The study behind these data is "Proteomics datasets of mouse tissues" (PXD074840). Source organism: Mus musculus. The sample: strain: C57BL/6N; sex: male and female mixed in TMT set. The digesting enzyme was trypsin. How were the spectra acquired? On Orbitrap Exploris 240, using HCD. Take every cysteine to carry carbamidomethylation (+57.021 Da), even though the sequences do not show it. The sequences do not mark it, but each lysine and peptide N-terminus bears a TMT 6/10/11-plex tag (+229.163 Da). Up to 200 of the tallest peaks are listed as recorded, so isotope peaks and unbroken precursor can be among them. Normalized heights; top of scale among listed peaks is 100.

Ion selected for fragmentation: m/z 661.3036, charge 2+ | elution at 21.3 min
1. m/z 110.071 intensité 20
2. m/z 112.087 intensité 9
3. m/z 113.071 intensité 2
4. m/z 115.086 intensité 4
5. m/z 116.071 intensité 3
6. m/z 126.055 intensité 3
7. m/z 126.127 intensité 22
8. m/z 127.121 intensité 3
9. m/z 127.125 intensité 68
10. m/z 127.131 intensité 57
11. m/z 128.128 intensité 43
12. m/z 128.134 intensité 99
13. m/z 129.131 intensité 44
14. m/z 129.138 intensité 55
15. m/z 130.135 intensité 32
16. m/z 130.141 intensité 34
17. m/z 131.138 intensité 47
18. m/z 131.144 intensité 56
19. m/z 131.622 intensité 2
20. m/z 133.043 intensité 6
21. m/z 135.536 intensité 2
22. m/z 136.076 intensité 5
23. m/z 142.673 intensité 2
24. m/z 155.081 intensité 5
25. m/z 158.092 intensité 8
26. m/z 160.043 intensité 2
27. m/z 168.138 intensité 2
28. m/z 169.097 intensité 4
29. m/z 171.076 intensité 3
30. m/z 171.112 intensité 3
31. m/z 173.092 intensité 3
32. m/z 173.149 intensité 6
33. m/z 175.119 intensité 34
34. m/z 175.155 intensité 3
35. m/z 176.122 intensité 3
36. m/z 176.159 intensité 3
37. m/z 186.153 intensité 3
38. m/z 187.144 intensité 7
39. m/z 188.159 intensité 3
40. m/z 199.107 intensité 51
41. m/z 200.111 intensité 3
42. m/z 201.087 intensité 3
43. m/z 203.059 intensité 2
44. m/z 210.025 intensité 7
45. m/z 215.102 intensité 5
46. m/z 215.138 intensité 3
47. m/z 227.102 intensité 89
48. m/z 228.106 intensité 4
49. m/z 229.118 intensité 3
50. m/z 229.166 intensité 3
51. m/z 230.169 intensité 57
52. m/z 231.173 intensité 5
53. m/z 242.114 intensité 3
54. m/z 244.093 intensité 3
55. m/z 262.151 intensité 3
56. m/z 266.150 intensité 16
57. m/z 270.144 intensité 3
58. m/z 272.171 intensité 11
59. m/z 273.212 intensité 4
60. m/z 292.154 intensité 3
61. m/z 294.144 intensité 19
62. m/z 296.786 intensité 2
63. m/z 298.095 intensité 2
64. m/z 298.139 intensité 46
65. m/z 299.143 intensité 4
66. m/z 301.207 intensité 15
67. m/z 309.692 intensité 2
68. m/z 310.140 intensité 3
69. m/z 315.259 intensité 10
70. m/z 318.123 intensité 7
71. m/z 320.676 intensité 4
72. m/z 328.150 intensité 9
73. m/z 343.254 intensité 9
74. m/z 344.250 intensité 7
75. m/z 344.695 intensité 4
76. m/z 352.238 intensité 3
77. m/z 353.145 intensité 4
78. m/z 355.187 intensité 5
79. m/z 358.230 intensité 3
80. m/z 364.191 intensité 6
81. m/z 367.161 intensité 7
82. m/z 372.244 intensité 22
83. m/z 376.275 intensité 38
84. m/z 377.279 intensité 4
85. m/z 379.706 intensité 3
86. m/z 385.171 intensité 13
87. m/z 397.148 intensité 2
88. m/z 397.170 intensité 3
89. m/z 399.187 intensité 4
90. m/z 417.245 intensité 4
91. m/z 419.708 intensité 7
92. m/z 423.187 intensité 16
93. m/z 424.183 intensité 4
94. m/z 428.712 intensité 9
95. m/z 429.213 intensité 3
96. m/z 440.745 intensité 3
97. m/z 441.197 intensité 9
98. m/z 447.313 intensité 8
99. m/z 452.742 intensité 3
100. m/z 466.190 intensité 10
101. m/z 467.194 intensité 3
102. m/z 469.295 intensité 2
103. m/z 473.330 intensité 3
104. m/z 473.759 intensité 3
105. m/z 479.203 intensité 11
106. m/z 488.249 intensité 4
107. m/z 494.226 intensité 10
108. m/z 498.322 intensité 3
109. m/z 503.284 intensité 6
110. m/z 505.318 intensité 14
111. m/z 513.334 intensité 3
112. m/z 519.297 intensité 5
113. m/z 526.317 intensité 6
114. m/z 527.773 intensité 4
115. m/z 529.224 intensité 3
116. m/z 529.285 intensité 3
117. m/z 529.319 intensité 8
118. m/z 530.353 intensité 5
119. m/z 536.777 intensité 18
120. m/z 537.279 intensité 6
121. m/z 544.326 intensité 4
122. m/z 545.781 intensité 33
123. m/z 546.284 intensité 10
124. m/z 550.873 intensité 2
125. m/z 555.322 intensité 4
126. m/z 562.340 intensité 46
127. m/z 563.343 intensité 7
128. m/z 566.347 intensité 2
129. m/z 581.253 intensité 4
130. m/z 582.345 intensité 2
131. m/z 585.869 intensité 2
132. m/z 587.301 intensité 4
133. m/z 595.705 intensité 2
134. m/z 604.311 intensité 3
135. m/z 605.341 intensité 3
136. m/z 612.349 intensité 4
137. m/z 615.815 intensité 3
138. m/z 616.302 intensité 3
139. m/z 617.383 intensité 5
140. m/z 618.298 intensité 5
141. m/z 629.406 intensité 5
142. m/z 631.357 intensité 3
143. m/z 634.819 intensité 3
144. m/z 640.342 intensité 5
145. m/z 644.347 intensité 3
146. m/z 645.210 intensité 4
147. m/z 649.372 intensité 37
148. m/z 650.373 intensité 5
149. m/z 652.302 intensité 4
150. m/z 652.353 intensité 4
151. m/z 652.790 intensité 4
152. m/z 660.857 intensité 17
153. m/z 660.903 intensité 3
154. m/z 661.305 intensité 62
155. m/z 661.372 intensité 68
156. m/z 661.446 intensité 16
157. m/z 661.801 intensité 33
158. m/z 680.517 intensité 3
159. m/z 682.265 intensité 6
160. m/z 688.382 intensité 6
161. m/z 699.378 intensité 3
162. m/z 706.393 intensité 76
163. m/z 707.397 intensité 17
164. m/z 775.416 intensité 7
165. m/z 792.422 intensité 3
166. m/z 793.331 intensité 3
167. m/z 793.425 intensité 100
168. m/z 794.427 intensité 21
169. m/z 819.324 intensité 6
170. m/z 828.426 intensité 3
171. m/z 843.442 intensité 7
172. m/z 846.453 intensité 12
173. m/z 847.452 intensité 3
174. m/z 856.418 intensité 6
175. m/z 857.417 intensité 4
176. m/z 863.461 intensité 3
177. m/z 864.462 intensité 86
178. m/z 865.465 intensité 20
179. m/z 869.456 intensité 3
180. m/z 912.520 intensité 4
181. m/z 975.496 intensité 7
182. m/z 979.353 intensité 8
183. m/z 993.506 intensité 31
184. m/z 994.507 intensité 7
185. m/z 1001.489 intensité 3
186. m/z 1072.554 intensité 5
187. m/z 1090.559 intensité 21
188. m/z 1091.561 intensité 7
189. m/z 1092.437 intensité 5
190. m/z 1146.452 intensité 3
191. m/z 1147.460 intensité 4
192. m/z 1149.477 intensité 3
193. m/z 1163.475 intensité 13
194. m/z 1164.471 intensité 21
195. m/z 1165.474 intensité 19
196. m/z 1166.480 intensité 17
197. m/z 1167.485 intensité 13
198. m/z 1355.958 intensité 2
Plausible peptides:
#1 LCHSEMCR [high]
Modified residues: only the fixed ones
Bonds covered: 6 of 7
Species: Mus musculus
Measured neutral mass: 1320.593 Da
Fragment matches: 110.071: immonium H, 112.087: immonium R-NH3, 126.127: reporter ion, 127.121: reporter ion, 127.125: reporter ion, 127.131: reporter ion, 128.128: reporter ion, 128.134: reporter ion, 129.131: reporter ion, 129.138: reporter ion, 130.135: reporter ion, 130.141: reporter ion, 131.138: reporter ion, 131.144: reporter ion, 133.043: immonium C(cam), 158.092: y1-NH3, 175.119: y1, 176.122: y1 M+1, 230.169: intact tag, 231.173: intact tag M+1, 315.259: a1, 318.123: y2-NH3, 343.254: b1, 355.187: b4-H2O++, 364.191: b4++, 419.708: b5-H2O++, 428.712: b5++, 429.213: b5++ M+1, 466.190: y3, 467.194: y3 M+1, 503.284: b2, 612.349: a3, 640.342: b3, 652.302: prec-H2O++, 652.790: prec-NH3++, 661.305: prec++, 661.801: prec++ M+1, 682.265: y5, 819.324: y6, 828.426: a5, 856.418: b5, 857.417: b5 M+1, 979.353: y7